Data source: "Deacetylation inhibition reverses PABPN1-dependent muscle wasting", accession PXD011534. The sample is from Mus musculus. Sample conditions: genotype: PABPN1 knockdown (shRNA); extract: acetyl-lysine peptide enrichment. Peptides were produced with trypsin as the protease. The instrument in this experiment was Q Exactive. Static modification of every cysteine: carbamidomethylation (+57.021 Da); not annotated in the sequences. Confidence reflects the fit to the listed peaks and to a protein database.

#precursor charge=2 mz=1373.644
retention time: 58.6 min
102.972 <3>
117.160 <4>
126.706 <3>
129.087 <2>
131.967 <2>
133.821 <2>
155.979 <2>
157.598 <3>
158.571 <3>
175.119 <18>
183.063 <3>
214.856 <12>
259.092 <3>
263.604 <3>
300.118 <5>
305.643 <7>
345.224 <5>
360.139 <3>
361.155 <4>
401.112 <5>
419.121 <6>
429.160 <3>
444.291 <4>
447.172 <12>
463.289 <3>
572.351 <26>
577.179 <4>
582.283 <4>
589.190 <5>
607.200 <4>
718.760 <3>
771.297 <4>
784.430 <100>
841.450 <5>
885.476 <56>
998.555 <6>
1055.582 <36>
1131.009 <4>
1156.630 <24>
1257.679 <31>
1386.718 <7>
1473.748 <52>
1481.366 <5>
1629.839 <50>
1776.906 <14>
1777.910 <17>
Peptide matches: {"STEECLSYFGVSETTGLTPDQVK[Acetyl]R": "very strong"}
Matched intensity: 86%
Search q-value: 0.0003
Source protein: Sarcoplasmic/endoplasmic reticulum calcium ATPase 1 (Atp2a1, Q8R429)
Protein positions: 8-31
Assigned peaks: y6 (784.430), y7 (885.476), y13 (1473.748), y15 (1629.839), y9 (1055.582), y11 (1257.679), y4 (572.351), y10 (1156.630), y1 (175.119), y16 M+1 (1777.910), y16 (1776.906), b4 (447.172), y12 (1386.718), y8 (998.555), internal EEC (419.121), y2 (345.224), b5-H2O (589.190), b3-H2O (300.118), internal EEC-H2O (401.112), b5 (607.200), y3 (444.291), internal CLS (361.155), b4-H2O (429.160), internal TEE (360.139), internal EE (259.092)